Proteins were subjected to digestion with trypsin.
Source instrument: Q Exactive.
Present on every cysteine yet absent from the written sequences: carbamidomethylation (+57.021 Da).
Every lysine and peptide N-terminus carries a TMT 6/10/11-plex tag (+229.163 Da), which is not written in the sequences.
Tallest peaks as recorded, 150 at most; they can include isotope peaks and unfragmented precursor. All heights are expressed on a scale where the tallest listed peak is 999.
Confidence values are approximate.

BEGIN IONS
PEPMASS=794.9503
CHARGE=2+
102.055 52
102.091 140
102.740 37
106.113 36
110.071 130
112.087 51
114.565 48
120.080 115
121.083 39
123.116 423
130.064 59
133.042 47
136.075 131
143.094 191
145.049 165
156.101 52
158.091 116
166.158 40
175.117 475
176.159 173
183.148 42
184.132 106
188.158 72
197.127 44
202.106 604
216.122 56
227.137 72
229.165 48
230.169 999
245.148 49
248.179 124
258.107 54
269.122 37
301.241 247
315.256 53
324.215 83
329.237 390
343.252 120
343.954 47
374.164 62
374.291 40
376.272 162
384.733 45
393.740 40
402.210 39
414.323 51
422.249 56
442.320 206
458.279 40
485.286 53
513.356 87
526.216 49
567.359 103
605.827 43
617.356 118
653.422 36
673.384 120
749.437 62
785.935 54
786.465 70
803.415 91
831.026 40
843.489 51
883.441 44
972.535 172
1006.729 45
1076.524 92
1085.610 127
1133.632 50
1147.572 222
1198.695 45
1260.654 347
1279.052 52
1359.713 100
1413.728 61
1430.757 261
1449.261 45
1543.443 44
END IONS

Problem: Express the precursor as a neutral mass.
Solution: Subtract 1.00728 from the m/z and multiply the result by 2: 1587.886 Da.

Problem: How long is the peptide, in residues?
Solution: 12 residues.

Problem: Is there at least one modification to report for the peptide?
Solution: Modifications to report: none.

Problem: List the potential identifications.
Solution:
1. VIACIGELLSER (prob. 0.99)

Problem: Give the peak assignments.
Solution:
102.055 → immonium E
112.087 → immonium R-NH3
133.042 → immonium C(cam)
158.091 → y1-NH3
175.117 → y1
230.169 → intact tag
301.241 → a1
329.237 → b1
374.164 → y3-NH3
402.210 → y7²⁺
414.323 → a2
442.320 → b2
513.356 → b3
617.356 → y5
673.384 → b4
785.935 → precursor-H2O²⁺
786.465 → b5
803.415 → y7
843.489 → b6
972.535 → b7
1076.524 → y9
1085.610 → b8
1147.572 → y10
1198.695 → b9
1260.654 → y11

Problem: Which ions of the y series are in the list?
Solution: y1, y5, y7, y9, y10 and y11.

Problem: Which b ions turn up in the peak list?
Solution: b1, b2, b3, b4, b5, b6, b7, b8 and b9.

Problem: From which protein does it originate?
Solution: Triosephosphate isomerase (NEMVEDRAFT_v1g166299, A7S4D2), residues 122 to 133.